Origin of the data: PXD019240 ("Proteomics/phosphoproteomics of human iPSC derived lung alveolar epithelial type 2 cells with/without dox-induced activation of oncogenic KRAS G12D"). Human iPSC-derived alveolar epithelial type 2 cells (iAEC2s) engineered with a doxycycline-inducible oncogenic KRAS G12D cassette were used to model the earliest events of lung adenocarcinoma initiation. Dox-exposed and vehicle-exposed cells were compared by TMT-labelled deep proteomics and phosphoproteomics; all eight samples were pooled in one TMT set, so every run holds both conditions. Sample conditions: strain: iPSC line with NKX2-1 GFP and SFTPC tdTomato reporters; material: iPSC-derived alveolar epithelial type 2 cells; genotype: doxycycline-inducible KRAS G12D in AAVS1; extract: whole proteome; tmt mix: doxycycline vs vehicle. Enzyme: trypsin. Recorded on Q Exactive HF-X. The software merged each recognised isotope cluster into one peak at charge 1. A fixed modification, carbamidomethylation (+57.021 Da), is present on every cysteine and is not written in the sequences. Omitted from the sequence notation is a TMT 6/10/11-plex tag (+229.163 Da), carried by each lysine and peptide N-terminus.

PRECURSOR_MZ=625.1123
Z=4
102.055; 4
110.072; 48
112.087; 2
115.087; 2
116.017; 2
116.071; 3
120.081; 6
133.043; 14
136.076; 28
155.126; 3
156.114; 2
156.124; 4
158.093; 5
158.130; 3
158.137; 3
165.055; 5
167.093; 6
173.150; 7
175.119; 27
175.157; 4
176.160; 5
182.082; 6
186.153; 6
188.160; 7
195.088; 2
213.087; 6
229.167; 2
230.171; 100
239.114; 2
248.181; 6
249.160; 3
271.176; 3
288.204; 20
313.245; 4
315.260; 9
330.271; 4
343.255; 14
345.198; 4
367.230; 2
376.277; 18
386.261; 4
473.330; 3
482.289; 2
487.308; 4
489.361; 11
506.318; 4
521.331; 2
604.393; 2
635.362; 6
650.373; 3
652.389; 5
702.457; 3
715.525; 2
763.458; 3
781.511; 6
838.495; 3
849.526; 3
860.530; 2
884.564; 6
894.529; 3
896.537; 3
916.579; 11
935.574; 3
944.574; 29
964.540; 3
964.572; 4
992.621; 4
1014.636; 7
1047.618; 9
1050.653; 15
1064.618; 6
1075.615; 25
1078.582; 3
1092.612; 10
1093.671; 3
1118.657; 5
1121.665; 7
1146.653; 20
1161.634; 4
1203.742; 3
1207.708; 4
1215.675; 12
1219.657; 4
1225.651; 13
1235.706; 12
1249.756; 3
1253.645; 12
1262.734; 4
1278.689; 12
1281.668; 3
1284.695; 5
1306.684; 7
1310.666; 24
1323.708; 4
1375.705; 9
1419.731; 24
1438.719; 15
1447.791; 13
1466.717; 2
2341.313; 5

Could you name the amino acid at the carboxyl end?
Arginine [R].

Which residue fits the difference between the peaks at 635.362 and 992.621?
Observed difference: 357.259. Matching residue: lysine (K) with a TMT 6/10/11-plex tag. Residue mass: 357.258.

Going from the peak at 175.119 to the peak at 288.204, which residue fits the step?
Difference 113.085, in line with leucine or isoleucine (L/I) (residue mass 113.084).

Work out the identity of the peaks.
intact tag at 230.171, imm. Y at 136.076, y1 at 175.119, y2 at 288.204, y6 at 1050.653, b1 at 343.255, b8 at 1447.791, b6 at 1235.706, a1 at 315.260, b5 at 1121.665, b3 at 635.362, y1-17 at 158.093, y8 at 1262.734, b4 at 992.621, b2 at 506.318, a6 at 1207.708, imm. E at 102.055, int YEK at 650.373, a5 at 1093.671, int IYKE at 763.458, y2-17 at 271.176, imm. R-17 at 112.087

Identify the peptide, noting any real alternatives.
* LYEKENPDIYKELR (0.99)

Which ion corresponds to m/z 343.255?
Identity of m/z 343.255: b1 - the first residue (L), charge 1+.

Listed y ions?
y1, y2, y6 and y8.

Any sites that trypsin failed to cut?
Count: 2. Location: after K4 and K11.